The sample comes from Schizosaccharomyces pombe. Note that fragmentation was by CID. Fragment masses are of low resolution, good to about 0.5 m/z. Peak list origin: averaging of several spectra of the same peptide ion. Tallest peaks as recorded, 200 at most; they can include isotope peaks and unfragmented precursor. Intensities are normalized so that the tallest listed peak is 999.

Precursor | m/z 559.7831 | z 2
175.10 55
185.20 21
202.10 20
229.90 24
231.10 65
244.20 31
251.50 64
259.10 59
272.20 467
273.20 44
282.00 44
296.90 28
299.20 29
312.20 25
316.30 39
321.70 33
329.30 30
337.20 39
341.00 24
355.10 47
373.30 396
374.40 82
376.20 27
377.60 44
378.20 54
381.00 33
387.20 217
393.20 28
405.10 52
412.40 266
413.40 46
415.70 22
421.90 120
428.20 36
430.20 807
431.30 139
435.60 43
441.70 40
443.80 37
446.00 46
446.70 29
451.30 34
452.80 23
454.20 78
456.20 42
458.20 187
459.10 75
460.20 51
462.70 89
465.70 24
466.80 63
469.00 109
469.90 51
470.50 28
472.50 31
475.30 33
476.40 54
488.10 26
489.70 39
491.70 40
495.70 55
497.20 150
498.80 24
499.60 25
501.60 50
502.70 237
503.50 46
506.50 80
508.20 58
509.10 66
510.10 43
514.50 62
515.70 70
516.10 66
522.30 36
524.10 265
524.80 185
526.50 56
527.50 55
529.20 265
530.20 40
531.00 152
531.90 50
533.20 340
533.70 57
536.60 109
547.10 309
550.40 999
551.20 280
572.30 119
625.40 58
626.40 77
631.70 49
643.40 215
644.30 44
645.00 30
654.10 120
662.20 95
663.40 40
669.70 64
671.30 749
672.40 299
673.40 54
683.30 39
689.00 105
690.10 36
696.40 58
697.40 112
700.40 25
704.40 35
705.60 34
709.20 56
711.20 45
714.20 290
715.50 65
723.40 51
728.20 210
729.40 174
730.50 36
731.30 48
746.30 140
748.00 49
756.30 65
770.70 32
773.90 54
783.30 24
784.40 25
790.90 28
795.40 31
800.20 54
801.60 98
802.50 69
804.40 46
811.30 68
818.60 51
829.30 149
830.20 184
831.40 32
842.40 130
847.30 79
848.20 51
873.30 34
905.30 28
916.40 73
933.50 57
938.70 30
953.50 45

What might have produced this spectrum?
* EFQANVGTPR (99%)

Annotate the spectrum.
175.10: y1 | 259.10: b2-H2O | 272.20: y2 | 373.30: y3 | 374.40: y3 isotope | 387.20: b3-H2O | 405.10: b3 | 421.90: y8 2+ | 430.20: y4 | 431.30: y4 isotope | 458.20: b4-H2O | 529.20: y5 | 530.20: y5 isotope | 550.40: parent-H2O 2+ | 572.30: b5-H2O | 643.40: y6 | 644.30: y6 isotope | 671.30: b6-H2O | 672.40: b6-H2O isotope | 697.40: y7-NH3 | 714.20: y7 | 728.20: b7-H2O | 746.30: b7 | 829.30: b8-H2O | 830.20: b8-NH3 | 842.40: y8 | 847.30: b8 | 848.20: b8 isotope

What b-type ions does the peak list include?
b3, b7 and b8.

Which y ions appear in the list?
y1, y2, y3, y4, y5, y6, y7 and y8.

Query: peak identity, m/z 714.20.
mz=714.20; ion=y7; description=the last 7 residues (ANVGTPR), charge 1+

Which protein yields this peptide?
Protein cft1 (cft1, O74733), residues 908 to 917.